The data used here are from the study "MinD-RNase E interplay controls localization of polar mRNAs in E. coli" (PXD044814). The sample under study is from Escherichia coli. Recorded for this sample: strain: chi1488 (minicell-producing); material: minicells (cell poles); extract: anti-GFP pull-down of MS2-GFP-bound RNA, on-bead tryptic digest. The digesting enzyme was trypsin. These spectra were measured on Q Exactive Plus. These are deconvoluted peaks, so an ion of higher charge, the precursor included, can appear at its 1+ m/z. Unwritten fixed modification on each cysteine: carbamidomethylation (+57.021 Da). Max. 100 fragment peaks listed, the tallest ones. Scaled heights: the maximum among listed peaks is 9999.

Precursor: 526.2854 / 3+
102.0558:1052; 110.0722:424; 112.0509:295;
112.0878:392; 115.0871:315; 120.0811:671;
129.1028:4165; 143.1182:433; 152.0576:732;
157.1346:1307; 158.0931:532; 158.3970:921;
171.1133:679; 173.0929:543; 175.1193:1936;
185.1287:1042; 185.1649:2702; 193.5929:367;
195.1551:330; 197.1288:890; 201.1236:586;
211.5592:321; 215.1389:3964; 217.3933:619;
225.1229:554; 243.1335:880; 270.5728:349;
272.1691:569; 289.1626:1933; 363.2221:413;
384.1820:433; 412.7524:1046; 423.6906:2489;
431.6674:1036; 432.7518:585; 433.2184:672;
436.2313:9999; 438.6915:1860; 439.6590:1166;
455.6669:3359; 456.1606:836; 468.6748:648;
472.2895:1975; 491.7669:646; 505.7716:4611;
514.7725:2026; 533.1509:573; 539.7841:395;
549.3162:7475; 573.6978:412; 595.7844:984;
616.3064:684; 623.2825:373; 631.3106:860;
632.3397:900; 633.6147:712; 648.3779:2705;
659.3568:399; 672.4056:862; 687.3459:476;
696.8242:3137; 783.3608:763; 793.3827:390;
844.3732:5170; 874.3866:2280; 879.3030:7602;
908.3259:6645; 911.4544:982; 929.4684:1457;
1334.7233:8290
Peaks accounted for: 175.1193 y1, 289.1626 y3, 436.2313 y4, 549.3162 y5, 648.3779 y6, 632.3397 y11++, 1334.7233 y12, 243.1335 b2, 929.4684 b8, 514.7725 b9++, 158.0931 y1-NH3, 659.3568 y12-NH3++, 225.1229 b2-H2O, 783.3608 b7-H2O, 911.4544 b8-H2O, 505.7716 b9-H2O++, 102.0558 a1, 215.1389 a2, 157.1346 internal LA-CO, 185.1287 internal LA, 112.0878 imm R-NH3, 120.0811 imm F
Leading candidate: ELASREDKVIFGGR [confident]
Theoretical neutral mass: 1575.8369 Da
Intensity explained: 46%
Bonds covered: 7 of 13
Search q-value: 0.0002
Protein's organism: Escherichia coli
Neutral mass: 1575.834 Da